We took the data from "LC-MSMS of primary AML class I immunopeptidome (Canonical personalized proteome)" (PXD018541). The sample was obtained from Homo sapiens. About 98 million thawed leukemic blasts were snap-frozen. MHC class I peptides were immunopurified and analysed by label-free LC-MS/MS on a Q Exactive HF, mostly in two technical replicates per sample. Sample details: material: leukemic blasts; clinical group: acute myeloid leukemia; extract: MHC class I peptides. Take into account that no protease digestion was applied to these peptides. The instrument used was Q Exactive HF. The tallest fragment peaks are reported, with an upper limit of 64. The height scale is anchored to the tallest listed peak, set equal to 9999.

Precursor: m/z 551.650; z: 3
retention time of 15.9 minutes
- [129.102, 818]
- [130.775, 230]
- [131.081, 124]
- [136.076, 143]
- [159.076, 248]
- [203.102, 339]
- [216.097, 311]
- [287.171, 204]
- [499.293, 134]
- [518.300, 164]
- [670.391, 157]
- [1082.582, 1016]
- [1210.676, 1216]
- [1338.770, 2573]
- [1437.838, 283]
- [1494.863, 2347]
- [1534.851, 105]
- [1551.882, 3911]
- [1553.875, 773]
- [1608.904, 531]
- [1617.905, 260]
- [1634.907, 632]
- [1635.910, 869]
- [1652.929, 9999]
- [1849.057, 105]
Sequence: TGGVKKPHRYRPGTV - good, 90%
Molecular formula: C73H121N25O19; Theoretical neutral mass: 1651.9271 Da; Matched intensity: 81%; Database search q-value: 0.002; Measured neutral mass: 1651.928 Da; Order not fixed by the main ion series: P7-V15
Annotation:
- [129.102, 818] "unknown"
- [130.775, 230] "unknown"
- [131.081, 124] "a2"
- [136.076, 143] "immonium Y"
- [159.076, 248] "b2"
- [203.102, 339] "unknown"
- [216.097, 311] "b3"
- [287.171, 204] "unknown"
- [499.293, 134] "unknown"
- [518.300, 164] "unknown"
- [670.391, 157] "unknown"
- [1082.582, 1016] "y9"
- [1210.676, 1216] "y10"
- [1338.770, 2573] "y11"
- [1437.838, 283] "y12"
- [1494.863, 2347] "y13"
- [1534.851, 105] "y14-17"
- [1551.882, 3911] "y14"
- [1553.875, 773] "unknown"
- [1608.904, 531] "unknown"
- [1617.905, 260] "unknown"
- [1634.907, 632] "unknown"
- [1635.910, 869] "unknown"
- [1652.929, 9999] "p"
- [1849.057, 105] "unknown"